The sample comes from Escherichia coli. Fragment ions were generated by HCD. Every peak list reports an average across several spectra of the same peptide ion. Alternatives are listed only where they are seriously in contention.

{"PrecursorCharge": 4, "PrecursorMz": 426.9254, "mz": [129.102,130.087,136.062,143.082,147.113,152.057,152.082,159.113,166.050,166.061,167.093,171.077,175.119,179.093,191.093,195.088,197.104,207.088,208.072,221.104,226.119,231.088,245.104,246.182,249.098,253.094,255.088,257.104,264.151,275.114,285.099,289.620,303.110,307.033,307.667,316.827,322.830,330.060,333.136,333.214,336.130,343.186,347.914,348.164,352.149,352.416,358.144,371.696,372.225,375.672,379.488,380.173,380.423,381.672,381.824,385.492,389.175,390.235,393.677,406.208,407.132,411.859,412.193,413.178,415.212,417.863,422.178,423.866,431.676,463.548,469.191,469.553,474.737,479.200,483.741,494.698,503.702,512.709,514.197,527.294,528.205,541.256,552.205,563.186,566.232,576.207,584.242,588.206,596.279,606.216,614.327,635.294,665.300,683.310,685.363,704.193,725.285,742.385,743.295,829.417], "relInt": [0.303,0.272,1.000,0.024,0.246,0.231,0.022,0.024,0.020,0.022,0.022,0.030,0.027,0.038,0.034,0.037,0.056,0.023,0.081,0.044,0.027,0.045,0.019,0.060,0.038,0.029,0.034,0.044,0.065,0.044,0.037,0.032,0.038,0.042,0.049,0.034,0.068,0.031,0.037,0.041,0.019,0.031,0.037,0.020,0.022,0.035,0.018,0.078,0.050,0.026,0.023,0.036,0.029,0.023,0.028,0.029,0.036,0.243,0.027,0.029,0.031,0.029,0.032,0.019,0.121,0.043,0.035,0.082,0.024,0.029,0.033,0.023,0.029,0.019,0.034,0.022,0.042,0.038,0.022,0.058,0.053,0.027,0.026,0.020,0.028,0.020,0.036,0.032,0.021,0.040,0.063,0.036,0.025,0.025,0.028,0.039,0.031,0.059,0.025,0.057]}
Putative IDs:
#1 MS[Phospho]HSTDHSGASHGSVK	tentative, 60%
#2 MSHS[Phospho]TDHSGASHGSVK	speculative, 25%
#3 MSHST[Phospho]DHSGASHGSVK	speculative, 10%
The peaks do not settle the modification site.
Protein's organism: Escherichia coli
Peak labels, taking the likeliest candidate: 129.10 -> y1-18, 130.09 -> y1-17, 147.11 -> y1, 390.24 -> y4, 415.21 -> y9(2+), 423.87 -> y13(3+), 371.70 -> y8(2+), 322.83 -> y10(3+), 264.15 -> y5(2+), 614.33 -> y6, 246.18 -> y2, 742.39 -> y8, 527.29 -> y5, 829.42 -> y9, 372.23 -> y4-18, 307.67 -> y6(2+), 333.21 -> y3, 635.29 -> y13(2+), 352.42 -> y14(4+), 483.74 -> y10(2+), 343.19 -> y7(2+), 474.74 -> y10-18(2+), 406.21 -> y9-18(2+), 685.36 -> y7, 541.26 -> y11(2+), 469.55 -> y14(3+)